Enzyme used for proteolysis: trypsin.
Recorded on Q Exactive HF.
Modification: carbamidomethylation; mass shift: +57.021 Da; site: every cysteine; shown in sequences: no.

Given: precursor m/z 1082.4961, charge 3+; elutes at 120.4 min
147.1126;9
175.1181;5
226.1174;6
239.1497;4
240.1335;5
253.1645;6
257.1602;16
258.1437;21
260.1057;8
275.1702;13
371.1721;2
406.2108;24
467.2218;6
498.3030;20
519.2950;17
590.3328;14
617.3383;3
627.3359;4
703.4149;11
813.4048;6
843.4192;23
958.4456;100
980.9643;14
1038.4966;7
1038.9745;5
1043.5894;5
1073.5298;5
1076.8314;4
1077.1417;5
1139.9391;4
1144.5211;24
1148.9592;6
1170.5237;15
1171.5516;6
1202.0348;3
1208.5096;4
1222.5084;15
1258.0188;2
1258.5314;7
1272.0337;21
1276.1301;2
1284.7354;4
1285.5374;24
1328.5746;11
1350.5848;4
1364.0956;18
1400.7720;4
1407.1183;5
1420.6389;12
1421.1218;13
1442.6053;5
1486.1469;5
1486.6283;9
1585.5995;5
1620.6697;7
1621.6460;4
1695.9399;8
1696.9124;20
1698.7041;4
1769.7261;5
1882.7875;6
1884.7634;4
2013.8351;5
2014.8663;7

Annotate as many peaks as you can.
mz,ion
147.1126,y1
275.1702,y2
406.2108,y3
519.2950,y4
590.3328,y5
703.4149,y6
813.4048,y14(2+)
980.9643,y17(2+)
1144.5211,y20(2+)
1202.0348,y21(2+)
498.3030,b4
843.4192,b7
958.4456,b8
1170.5237,b10
1285.5374,b11
1620.6697,b14
1148.9592,b20(2+)
1222.5084,b21(2+)
1272.0337,b22(2+)
1328.5746,b23(2+)
1364.0956,b24(2+)
1420.6389,b25(2+)
1486.1469,b26(2+)
257.1602,y2-18
258.1437,y2-17
253.1645,b2-17
1076.8314,precursor-17(3+)
260.1057,int(MQ)

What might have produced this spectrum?
IRLDETDDPDDYGDRESGCSFVLALMQK
Chance of being right: 0.99

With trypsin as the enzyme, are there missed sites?
2 missed: after R2 and R15.

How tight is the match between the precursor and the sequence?
Theory gives m/z 1082.4957; the error is then +0.4 ppm.

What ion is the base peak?
Identity of m/z 958.4456: b8 - the first 8 residues (IRLDETDD), charge 1+.

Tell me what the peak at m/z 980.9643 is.
That's y17(2+) at m/z 980.9643, in other words the last 17 residues (YGDRESGCSFVLALMQK), charge 2+.